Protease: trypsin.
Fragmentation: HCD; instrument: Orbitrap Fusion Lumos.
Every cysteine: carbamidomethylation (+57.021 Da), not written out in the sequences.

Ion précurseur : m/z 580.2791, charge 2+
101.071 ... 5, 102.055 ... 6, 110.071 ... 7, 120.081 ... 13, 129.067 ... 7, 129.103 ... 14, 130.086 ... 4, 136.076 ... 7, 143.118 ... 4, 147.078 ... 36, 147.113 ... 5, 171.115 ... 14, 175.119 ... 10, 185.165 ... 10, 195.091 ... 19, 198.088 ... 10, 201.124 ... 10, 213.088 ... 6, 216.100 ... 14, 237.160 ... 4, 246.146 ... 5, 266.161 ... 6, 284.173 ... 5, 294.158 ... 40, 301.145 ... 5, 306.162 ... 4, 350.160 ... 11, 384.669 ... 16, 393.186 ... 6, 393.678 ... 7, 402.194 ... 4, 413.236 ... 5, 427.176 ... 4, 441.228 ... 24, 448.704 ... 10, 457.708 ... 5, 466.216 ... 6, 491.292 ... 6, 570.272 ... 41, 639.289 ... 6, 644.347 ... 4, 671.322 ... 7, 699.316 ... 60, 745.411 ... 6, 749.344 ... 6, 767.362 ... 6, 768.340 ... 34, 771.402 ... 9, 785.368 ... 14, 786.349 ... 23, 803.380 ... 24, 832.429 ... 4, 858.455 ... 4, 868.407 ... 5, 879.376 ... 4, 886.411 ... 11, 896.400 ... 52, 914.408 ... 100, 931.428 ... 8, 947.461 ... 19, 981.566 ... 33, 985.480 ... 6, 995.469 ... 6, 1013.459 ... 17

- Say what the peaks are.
  147.078 (y2); 246.146 (y3); 195.091 (b2); 294.158 (b3); 441.228 (b4); 570.272 (b5); 699.316 (b6); 350.160 (b6^2+); 786.349 (b7); 393.678 (b7^2+); 914.408 (b8); 457.708 (b8^2+); 129.067 (y2-H2O); 947.461 (y9-H2O); 768.340 (b7-H2O); 384.669 (b7-H2O^2+); 896.400 (b8-H2O); 448.704 (b8-H2O^2+); 995.469 (b9-H2O); 266.161 (a3); 413.236 (a4); 671.322 (a6); 886.411 (a8); 143.118 (internal VA-CO); 171.115 (internal VA); 198.088 (internal SQ-H2O); 216.100 (internal SQ); 101.071 (imm Q); 102.055 (imm E); 110.071 (imm H); 120.081 (imm F)

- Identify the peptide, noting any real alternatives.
  #1 GHVFEESQVAG, 99%

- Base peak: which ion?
  At m/z 914.408 the ion is b8, which denotes the first 8 residues (GHVFEESQ), charge 1+.